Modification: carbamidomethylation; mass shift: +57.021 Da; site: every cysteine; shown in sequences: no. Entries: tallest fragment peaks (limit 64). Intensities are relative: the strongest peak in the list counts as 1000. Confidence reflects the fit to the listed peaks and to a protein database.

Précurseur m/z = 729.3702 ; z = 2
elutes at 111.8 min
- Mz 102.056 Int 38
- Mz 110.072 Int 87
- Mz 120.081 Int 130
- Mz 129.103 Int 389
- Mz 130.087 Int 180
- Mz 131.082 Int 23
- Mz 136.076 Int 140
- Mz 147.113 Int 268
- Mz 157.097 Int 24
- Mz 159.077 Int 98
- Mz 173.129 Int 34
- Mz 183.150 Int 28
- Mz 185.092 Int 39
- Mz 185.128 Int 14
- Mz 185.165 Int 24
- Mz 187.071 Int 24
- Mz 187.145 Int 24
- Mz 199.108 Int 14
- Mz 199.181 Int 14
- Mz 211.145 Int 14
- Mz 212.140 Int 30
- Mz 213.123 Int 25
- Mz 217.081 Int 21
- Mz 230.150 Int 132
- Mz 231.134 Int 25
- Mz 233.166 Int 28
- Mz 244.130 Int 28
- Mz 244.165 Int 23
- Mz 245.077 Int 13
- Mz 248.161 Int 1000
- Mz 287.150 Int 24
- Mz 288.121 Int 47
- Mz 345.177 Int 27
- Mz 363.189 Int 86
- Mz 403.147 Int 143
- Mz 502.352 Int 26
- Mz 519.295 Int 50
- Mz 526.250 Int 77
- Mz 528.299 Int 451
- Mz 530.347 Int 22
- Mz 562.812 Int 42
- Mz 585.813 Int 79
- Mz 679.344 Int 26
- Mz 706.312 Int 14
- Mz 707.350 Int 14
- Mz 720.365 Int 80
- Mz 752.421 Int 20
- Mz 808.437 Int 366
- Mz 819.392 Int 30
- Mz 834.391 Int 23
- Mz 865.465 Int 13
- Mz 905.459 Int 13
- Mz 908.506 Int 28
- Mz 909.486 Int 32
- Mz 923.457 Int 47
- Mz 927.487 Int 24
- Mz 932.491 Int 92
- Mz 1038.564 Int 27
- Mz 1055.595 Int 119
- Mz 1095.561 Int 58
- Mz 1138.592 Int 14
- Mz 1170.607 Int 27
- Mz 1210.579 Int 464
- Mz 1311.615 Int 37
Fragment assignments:
y1+ 147.113
y2+ 248.161
y3+ 363.189
y4+ 526.250
y6+ 752.421
y8+ 1055.595
y8++ 528.299
y9+ 1170.607
y9++ 585.813
b2+ 159.077
b3+ 288.121
b4+ 403.147
b6+ 706.312
b7+ 819.392
b8+ 932.491
b9+ 1095.561
b10+ 1210.579
b11+ 1311.615
y1-H2O+ 129.103
y1-NH3+ 130.087
y2-H2O+ 230.150
y2-NH3+ 231.134
y3-H2O+ 345.177
y8-NH3+ 1038.564
y8-H2O++ 519.295
a2+ 131.082
prec-H2O++ 720.365
internal GE 187.071
internal DT 217.081
internal EN[Deamidated] 245.077
internal FRLI 530.347
immonium E 102.056
immonium F 120.081
immonium Y 136.076
Putative IDs:
* TGEN[Deamidated]FRLIYDTK (99%)
PTMs: deamidation on N4
Chemical formula: C65H100N16O22
Precursor mass error: +4.1 ppm
Source protein: Small ribosomal subunit protein eS4, X isoform (RPS4X, P62701)
Taxon: Homo sapiens
Observed mass: 1456.726 Da

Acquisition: The sample under study is from Homo sapiens. The digestion used trypsin. Fragmentation was done with HCD.